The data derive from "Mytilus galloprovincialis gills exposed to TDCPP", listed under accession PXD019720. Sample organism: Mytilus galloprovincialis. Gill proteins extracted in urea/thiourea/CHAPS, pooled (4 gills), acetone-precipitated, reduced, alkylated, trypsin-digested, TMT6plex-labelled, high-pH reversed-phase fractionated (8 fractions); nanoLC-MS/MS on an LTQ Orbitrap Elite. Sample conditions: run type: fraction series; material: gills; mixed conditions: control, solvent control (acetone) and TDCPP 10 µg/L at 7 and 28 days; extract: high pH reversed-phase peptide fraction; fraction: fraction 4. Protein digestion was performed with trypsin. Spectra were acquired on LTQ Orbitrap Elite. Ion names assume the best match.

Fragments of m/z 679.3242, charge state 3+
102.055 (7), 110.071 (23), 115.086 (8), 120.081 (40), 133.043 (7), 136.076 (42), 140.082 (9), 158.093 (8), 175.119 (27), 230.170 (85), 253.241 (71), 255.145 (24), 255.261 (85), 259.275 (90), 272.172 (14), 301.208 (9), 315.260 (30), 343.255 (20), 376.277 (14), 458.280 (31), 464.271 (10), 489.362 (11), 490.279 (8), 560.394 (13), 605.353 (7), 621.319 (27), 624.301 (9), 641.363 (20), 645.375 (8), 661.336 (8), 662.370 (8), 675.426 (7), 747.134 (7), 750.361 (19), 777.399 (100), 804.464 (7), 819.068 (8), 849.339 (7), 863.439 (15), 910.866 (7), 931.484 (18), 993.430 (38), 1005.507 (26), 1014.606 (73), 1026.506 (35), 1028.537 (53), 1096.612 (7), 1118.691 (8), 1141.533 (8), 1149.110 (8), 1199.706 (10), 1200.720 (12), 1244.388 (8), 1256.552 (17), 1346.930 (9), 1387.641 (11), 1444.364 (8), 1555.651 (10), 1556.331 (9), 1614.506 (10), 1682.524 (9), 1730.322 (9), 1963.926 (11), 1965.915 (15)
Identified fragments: 175.119: y1; 272.172: y2; 490.279: y4; 621.319: y5; 750.361: y6; 863.439: y7; 1026.506: y8; 1141.533: y9; 1256.552: y10; 301.208: b1; 464.271: b2; 624.301: b3; 158.093: y1-NH3; 255.145: y2-NH3; 993.430: b6-NH3; 102.055: E immonium; 120.081: F immonium; 133.043: C(cam) immonium; 136.076: Y immonium; 230.170: cleaved tag
Sequence: [+229.1629]-AYC[+57.0215]RDDYLEMFAPR [firm]
Formula: C87[13C]4H135N22[15N]O26S2; Theoretical neutral mass: 2034.9495 Da; Mass error: +0.6 ppm; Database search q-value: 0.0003; Protein: LIM zinc-binding domain-containing protein (MGAL_10B092248A, A0A8B6FBW2); Location: 425-438; Precursor neutral mass: 2034.951 Da